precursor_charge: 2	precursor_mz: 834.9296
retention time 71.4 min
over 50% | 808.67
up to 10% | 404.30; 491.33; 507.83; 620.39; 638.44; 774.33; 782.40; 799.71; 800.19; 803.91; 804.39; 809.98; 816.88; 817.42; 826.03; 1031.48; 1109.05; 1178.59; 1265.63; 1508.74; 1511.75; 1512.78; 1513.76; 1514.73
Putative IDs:
1. (tmtpro)-VSFPC(cam)PTC(cam)LQR	very likely, 90%
PTMs: a TMTpro tag on the N-terminus, carbamidomethylation on C5 and carbamidomethylation on C8 | Calculated mass: 1667.8448 Da | Error: -0.1 ppm | Matched intensity: 12% | Protein: Uncharacterized protein (KY5_1985, A0A291Q687) | Protein positions: 264-274
Assignments:
404.30 b1
491.33 b2
620.39 b3-H2O
638.44 b3
774.33 y6
1031.48 y8
1265.63 y10

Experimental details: The specimen is from Streptomyces formicae. Digested with trypsin. Peptides were fragmented with CID and the spectra were recorded on Orbitrap Eclipse. Fragment masses are of low resolution, good to about 0.5 m/z.